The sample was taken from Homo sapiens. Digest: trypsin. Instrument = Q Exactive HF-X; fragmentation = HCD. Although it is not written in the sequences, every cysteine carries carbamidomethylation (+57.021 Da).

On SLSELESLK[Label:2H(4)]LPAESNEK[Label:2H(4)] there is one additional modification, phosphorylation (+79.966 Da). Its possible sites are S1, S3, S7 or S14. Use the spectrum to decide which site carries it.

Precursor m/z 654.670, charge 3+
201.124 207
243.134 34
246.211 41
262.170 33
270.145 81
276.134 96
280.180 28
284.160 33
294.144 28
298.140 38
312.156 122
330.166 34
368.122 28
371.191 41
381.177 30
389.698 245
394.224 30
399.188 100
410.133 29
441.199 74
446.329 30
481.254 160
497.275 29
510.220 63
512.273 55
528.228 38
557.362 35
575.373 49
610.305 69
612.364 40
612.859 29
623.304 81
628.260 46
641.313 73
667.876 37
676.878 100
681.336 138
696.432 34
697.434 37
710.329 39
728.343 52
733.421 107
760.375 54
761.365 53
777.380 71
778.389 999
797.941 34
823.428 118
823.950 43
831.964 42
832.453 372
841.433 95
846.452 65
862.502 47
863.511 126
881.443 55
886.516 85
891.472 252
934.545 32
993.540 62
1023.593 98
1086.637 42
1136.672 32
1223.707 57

Fits S3, not S1: b_2 at 201.124 and y_15 2+ at 881.443. The observation of y_12 2+ at 676.878, y_13 2+ at 733.421 and y_11 at 1223.707 is consistent with S3 and inconsistent with S7. S3 accounts for y_7 2+ at 389.698, y_7 at 778.389 and y_8 at 891.472, which S14 cannot do. Site = S3; peptide = SLS[Phospho]ELESLK[Label:2H(4)]LPAESNEK[Label:2H(4)].

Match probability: 0.99
Peak annotations: b_2 = 201.124 | internal EL = 243.134 | internal LK[Label:2H(4)] = 246.211 | y_2-H2O = 262.170 | b_3-H3PO4 = 270.145 | y_2 = 280.180 | internal PAE = 298.140 | internal LES-H2O = 312.156 | internal LES = 330.166 | b_3 = 368.122 | y_7 2+ = 389.698 | y_3 = 394.224 | b_4-H3PO4 = 399.188 | internal LS[Phospho]E = 410.133 | internal SLK[Label:2H(4)]L = 446.329 | y_4 = 481.254 | b_5-H3PO4 = 512.273 | internal PAESNE = 628.260 | b_6-H3PO4 = 641.313 | y_12-H2O 2+ = 667.876 | y_12 2+ = 676.878 | y_6 = 681.336 | b_7-H3PO4 = 728.343 | y_13 2+ = 733.421 | y_7-H2O = 760.375 | y_7-NH3 = 761.365 | y_7 = 778.389 | y_14 2+ = 797.941 | y_15-H3PO4 2+ = 832.453 | b_8-H3PO4 = 841.433 | y_15 2+ = 881.443 | y_8 = 891.472 | y_9 = 1023.593 | b_10-H3PO4 = 1086.637 | y_10 = 1136.672 | y_11 = 1223.707